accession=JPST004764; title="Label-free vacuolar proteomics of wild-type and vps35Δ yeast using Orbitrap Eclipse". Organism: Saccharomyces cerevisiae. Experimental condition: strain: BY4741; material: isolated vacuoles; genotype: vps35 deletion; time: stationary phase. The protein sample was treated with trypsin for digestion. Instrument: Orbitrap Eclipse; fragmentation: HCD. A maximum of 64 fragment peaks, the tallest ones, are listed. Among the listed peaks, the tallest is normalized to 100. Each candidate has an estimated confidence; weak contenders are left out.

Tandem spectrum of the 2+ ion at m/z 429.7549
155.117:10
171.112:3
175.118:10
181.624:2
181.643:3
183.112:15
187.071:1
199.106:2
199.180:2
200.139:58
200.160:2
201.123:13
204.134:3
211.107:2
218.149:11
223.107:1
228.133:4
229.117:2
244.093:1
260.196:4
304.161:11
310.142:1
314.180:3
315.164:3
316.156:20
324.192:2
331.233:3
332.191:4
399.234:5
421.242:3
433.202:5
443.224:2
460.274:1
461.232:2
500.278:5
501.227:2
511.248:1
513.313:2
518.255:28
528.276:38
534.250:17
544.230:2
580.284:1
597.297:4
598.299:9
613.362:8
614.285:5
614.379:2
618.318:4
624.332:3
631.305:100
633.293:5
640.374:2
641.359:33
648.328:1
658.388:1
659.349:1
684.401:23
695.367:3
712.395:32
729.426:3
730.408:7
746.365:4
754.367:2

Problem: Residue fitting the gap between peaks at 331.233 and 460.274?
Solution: The difference is 129.041, which corresponds to glutamate (E), residue mass 129.043.

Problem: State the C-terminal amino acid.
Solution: Lysine (K).

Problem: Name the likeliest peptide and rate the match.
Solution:
#1 RLEELAK, probability 85%
#2 other, probability 15%

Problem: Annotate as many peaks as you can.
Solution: 218.149 -> y2; 331.233 -> y3; 460.274 -> y4; 399.234 -> b3; 528.276 -> b4; 641.359 -> b5; 712.395 -> b6; 200.139 -> y2-H2O; 201.123 -> y2-NH3; 511.248 -> b4-NH3; 624.332 -> b5-NH3; 695.367 -> b6-NH3; 500.278 -> a4; 613.362 -> a5; 684.401 -> a6; 421.242 -> precursor-NH3++

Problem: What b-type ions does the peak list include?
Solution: b3, b4, b5 and b6.

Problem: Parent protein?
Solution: ISWI one complex protein 2 (IOC2, Q12072), residues 700 to 706.